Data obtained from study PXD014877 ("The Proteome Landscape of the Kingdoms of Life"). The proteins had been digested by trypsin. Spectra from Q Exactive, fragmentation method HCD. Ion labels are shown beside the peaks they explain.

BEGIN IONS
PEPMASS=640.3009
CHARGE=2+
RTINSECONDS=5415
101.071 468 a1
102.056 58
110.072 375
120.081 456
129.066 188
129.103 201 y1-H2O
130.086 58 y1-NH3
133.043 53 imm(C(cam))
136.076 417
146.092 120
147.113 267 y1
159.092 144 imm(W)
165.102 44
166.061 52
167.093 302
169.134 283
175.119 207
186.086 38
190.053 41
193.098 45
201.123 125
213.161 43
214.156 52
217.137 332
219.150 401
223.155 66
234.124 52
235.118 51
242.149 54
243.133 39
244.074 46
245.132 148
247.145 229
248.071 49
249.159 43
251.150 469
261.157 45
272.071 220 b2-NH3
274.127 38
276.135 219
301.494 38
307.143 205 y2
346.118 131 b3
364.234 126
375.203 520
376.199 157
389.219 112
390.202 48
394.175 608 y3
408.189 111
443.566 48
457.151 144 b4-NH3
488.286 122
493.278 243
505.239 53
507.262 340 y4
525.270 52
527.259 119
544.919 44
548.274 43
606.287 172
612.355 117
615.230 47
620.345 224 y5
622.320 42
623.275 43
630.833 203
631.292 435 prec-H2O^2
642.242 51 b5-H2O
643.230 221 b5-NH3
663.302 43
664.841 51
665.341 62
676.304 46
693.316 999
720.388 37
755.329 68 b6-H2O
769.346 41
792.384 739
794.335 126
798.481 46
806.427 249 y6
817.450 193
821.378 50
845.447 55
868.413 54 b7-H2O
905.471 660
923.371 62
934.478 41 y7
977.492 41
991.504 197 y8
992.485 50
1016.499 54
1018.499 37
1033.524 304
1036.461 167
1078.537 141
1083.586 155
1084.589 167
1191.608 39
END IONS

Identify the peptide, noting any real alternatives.
QC[Carbamidomethyl]GQWLISC[Carbamidomethyl]K - 99%

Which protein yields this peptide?
Vav 3 guanine nucleotide exchange factor (VAV3, A0A8V0Y6W5, Gallus gallus), residues 6 to 15.

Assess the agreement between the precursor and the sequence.
The deviation from the calculated m/z of 640.2997 is +1.8 ppm.

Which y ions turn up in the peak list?
y1, y2, y3, y4, y5, y6, y7 and y8.